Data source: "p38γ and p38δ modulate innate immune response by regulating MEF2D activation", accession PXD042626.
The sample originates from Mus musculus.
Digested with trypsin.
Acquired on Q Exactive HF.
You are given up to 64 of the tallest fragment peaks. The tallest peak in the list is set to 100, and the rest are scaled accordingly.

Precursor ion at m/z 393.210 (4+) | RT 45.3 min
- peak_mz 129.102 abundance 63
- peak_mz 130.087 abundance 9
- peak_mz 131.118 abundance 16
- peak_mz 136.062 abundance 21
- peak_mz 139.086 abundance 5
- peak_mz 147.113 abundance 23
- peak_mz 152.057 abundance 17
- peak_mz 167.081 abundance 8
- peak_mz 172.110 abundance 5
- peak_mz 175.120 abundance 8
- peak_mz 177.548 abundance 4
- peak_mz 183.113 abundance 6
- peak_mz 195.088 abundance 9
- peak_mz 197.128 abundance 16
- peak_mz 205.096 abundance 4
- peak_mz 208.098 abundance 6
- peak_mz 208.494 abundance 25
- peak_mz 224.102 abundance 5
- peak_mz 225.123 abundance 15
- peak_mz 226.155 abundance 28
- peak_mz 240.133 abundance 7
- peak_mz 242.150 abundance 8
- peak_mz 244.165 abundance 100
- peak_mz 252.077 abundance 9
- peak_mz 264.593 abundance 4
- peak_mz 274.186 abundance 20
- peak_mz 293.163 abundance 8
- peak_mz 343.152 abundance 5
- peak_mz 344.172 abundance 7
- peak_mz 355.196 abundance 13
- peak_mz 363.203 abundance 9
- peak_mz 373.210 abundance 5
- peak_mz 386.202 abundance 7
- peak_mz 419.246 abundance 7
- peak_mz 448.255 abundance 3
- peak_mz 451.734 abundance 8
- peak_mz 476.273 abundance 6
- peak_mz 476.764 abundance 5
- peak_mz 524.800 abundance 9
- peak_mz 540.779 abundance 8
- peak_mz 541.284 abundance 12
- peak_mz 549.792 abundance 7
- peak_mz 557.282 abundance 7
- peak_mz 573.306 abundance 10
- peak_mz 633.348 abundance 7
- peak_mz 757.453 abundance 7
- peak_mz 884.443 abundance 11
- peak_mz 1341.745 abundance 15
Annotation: 147.113 -> y1 +K, 244.165 -> y2 +P, 373.210 -> y3 +E, 757.453 -> y6 +KQK, 476.273 -> y8^2 +GH, 524.800 -> y9^2 +P, 242.150 -> b2 +LQ, 129.102 -> y1-18, 130.087 -> y1-17, 226.155 -> y2-18, 355.196 -> y3-18, 225.123 -> b2-17, 386.202 -> internal-QKE
Likeliest peptide: LQLS(ph)PGHKQKEPK [0.99]
Chemical formula: C66H113N20O22P
Calculated monoisotopic mass: 1568.8076 Da
Cleavages seen: 7 of 12
Protein match: Neutrophil cytosol factor 2 (Ncf2, O70145)
Protein positions: 329-341
Organism: Mus musculus
Measured neutral mass: 1568.811 Da
Order taken from the database: L1-Q2, L3-S4, G6-H7, K8-K10